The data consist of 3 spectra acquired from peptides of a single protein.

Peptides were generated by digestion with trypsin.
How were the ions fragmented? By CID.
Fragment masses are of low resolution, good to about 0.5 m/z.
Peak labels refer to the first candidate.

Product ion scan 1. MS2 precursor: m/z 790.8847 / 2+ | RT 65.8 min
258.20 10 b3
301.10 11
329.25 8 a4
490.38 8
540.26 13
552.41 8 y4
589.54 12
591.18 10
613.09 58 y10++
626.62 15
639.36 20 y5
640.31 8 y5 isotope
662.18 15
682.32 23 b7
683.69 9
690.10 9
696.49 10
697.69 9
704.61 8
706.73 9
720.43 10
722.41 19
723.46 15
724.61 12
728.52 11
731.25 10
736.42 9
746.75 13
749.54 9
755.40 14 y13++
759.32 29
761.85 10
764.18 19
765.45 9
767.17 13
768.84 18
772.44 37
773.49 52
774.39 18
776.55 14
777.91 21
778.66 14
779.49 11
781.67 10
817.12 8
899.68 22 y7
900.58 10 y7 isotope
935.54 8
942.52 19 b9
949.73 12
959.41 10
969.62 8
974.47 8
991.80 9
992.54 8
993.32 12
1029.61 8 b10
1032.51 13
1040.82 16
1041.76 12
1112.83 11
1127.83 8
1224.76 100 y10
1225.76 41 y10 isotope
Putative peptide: AGEVPDILFSETM(+15.99)R
Est. probability: 0.99

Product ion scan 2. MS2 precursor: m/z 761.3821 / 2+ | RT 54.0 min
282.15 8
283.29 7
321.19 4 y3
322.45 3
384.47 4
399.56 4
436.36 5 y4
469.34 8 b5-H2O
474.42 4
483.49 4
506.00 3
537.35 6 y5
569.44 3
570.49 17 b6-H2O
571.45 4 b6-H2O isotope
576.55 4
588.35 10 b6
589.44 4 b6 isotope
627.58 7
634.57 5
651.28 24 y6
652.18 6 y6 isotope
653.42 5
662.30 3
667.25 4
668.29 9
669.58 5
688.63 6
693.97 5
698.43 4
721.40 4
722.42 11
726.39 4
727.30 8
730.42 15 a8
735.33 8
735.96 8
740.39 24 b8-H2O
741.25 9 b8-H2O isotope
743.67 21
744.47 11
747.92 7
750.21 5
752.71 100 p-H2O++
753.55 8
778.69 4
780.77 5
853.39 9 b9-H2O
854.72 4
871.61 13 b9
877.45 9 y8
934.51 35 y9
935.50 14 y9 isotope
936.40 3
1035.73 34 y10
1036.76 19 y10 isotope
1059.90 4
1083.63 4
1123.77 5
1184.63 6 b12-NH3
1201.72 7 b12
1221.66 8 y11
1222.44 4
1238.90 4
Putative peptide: AGATWTGIINTDSSK
Est. probability: 0.99

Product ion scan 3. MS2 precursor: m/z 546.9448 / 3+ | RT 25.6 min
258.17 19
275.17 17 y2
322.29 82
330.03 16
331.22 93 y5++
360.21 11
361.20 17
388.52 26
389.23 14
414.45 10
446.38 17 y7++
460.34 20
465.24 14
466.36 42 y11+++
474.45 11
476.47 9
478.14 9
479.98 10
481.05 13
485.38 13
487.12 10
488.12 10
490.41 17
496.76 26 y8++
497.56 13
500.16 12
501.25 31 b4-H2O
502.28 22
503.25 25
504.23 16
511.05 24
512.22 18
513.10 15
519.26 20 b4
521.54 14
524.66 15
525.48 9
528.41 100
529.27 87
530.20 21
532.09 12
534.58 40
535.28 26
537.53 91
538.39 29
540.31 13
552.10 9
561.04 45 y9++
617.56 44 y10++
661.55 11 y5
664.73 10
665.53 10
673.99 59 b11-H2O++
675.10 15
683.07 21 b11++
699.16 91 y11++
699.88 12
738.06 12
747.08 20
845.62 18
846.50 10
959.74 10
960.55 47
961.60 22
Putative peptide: ELYIKTDDEKEQK
Est. probability: 0.99

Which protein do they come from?
DUF4132 domain-containing protein (SAMN02745229_02635, A0A1M5ZTS7, Butyrivibrio fibrisolvens).